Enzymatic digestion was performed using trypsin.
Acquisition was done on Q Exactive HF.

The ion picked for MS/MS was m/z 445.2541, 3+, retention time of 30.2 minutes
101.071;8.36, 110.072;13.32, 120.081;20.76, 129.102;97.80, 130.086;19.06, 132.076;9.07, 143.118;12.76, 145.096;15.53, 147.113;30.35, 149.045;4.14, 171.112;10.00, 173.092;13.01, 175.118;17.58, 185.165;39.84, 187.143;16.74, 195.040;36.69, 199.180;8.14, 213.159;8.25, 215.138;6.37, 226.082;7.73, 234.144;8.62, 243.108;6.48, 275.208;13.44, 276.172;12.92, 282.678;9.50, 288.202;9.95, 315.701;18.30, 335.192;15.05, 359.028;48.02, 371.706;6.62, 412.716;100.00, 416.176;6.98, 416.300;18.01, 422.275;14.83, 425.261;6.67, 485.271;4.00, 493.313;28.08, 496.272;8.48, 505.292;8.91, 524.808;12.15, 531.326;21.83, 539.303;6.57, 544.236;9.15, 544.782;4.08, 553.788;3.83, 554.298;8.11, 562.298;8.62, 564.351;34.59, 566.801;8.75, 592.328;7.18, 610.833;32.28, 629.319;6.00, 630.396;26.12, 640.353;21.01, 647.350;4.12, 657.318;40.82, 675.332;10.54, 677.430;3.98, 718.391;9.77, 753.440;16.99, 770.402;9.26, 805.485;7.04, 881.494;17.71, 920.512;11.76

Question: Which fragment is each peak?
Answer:
y1	147.113
y2	275.208
y3	422.275
y4	493.313
y5	564.351
y5 2+	282.678
y6	677.430
y8	805.485
y9	920.512
y10 2+	524.808
y12 2+	610.833
b2	171.112
b7	657.318
b8	770.402
y1-H2O	129.102
y1-NH3	130.086
b9-NH3 2+	412.716
a2	143.118
a7	629.319
int. GDKD	416.176
Imm-F	120.081

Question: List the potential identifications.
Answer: IGDKDGALAAFKK [almost certain, 99%]
Likely co-fragmented peptide: VLNQQLTNHIR (3+, m/z 445.92): y1 175.118, b2 213.159, y2 288.202, y3 425.261, y4 539.303, y5 640.353, y6 753.440, y7 881.494